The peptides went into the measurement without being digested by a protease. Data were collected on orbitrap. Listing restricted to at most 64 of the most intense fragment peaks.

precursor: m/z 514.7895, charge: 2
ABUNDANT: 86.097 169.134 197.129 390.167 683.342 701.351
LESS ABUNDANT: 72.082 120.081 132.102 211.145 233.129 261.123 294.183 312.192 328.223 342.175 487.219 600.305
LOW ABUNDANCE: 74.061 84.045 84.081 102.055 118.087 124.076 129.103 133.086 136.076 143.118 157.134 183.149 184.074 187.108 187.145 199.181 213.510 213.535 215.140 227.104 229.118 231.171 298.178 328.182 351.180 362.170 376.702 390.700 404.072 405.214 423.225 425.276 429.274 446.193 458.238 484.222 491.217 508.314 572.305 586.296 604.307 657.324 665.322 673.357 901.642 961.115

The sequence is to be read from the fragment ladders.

Since the precursor at m/z 514.7895 has charge 2+, its neutral mass is 1027.564 Da.

Take water plus a proton (19.018) as the start and read the y series from the C-terminus:
y1 132.102: +113.084 = L/I
y2 231.171: +99.069 = V
y3 328.223: +97.052 = P
y4 429.274: +101.051 = T
Intact peptide (MH+) less the final y ion: 599.30 = an unread stretch

b-ion series, N-terminus onward, starting at 1.007 (a proton):
b2 261.123: +260.116 = a gap that fits L/I + M(+15.99), or P + Y (order open)
b3 390.167: +129.044 = E
b4 487.219: +97.052 = P
b5 600.305: +113.086 = L/I
b6 701.351: +101.046 = T
From the last b ion to the whole peptide (MH+, less water): 309.21 = an unread stretch

The steps fix (260.116 Da)EPLTPVL, where a mass stands for residues that they leave open. I and L are not distinguished.

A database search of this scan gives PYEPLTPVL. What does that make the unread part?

The gap of 260.116 is PY, calculated 260.116.
Calculated mass 1027.559 Da; observed 1027.564 Da.

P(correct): 99%
Interpreted peaks: y1 132.102 | y2 231.171 | y3 328.223 | y4 429.274 | b2 261.123 | b3 390.167 | b4 487.219 | b5 600.305 | b6 701.351 | b6-H2O 683.342 | a2 233.129 | a3 362.170 | a5 572.305 | a6 673.357 | int. PV-CO 169.134 | int. PL-CO 183.149 | int. LT-CO 187.145 | int. PV 197.129 | int. PL 211.145 | int. LT 215.140 | int. EP 227.104 | int. PLT-H2O 294.183 | int. TPV 298.178 | int. PLT 312.192 | int. PLTPV 508.314 | Imm-V 72.082 | Imm-T 74.061 | Imm-E-H2O 84.045 | Imm-L/I 86.097 | Imm-E 102.055 | Imm-Y 136.076